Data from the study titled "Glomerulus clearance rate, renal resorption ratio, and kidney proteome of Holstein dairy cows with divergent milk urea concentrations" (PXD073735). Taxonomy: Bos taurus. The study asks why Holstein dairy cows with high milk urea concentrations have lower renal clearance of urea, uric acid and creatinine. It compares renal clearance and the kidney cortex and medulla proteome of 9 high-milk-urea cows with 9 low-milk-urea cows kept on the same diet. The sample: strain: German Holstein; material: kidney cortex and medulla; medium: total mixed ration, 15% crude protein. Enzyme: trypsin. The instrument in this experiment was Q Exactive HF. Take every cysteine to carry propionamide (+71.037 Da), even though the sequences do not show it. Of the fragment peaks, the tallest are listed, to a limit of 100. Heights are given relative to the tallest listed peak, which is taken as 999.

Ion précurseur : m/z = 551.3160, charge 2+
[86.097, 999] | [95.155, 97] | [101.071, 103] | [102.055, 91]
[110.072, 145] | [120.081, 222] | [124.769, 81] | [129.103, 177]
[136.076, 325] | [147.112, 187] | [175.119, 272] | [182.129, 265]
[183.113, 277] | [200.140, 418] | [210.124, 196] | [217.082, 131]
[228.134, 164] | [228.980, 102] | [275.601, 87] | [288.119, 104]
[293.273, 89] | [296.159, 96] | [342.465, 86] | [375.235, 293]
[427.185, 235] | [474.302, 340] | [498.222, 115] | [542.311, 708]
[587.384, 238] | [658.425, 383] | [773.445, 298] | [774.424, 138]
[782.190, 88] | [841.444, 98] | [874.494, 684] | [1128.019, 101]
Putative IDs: {"QVTDALVSLR": "confident, 99%"}
Modifications: none | Formula: C47H84N14O16 | Calculated monoisotopic mass: 1100.6190 Da | Precursor error: -1.4 ppm | Matched intensity: 67% | Cleavages seen: 7 of 9 | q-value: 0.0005 | Source protein: Lambda-crystallin homolog (CRYL1, Q8SPX7) | Position in protein: 44-53 | Precursor neutral mass: 1100.617 Da | Order taken from the database: Q1-V2, S8-L9
Peak annotations:
| m/z | ion |
|---|---|
| 86.097 | imm(L/I) |
| 542.311 | precursor-H2O++ |
| 874.494 | y8 |
| 200.140 | a2 |
| 658.425 | y6 |
| 474.302 | y4 |
| 773.445 | y7 |
| 375.235 | y3 |
| 175.119 | y1 |
| 587.384 | y5 |
| 427.185 | b4-NH3 |
| 210.124 | b2-H2O |
| 228.134 | b2 |
| 217.082 | TD internal |
| 498.222 | b5-NH3 |
| 288.119 | TDA internal |
| 101.071 | a1 |